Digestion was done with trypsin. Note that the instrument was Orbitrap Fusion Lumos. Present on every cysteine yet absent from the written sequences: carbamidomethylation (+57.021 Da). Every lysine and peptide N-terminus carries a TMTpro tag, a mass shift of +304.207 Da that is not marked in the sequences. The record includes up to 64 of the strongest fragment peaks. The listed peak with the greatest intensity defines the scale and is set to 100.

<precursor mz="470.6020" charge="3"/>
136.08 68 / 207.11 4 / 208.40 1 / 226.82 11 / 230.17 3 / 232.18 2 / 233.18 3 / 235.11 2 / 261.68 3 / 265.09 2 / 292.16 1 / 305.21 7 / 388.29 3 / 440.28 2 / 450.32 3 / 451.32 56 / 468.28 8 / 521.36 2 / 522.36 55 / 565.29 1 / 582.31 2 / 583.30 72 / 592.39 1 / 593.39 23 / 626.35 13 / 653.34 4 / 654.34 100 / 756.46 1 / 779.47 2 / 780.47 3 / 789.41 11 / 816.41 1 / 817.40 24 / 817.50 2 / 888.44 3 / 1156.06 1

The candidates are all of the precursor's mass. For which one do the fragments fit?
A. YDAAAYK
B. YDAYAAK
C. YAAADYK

Result: B, YDAYAAK.

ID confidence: 0.99
Assignments:
| m/z | ion |
|---|---|
| 136.08 | Imm-Y |
| 207.11 | AY-CO internal |
| 235.11 | AY internal |
| 261.68 | y2++ |
| 305.21 | whole tag |
| 440.28 | a1 |
| 451.32 | y1 |
| 468.28 | b1 |
| 522.36 | y2 |
| 565.29 | b2-H2O |
| 583.30 | b2 |
| 593.39 | y3 |
| 626.35 | a3 |
| 654.34 | b3 |
| 756.46 | y4 |
| 789.41 | a4 |
| 817.40 | b4 |
| 888.44 | b5 |